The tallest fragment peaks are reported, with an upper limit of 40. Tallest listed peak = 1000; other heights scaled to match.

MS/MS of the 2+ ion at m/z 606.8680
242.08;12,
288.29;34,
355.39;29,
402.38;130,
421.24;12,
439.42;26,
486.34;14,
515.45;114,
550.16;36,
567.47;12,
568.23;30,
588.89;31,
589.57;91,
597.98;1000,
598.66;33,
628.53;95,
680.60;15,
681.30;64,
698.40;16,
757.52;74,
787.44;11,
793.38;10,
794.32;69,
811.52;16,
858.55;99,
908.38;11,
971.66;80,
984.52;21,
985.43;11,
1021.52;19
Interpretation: QLLTELLNLR
Certainty: secure
Close rivals: none
Mods: none | Molecular formula: C54H97N15O16 | Theoretical neutral mass: 1211.7238 Da | Measured neutral mass: 1211.721 Da
Assignments: y(2) at 288.29; b(3) at 355.39; y(3) at 402.38; b(4)-17 at 439.42; y(4) at 515.45; b(5)-17 at 568.23; p-18^2+ at 597.98; y(5) at 628.53; b(6)-17 at 681.30; y(6) at 757.52; b(7) at 811.52; y(7) at 858.55; y(8) at 971.66

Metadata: Organism: Bacteroides thetaiotaomicron. Conditions of this sample: strain: 3731. The proteins had been digested by trypsin. Recorded with CID fragmentation (instrument: LTQ Orbitrap Classic). Low-resolution MS/MS; allow 0.5 m/z on fragment masses.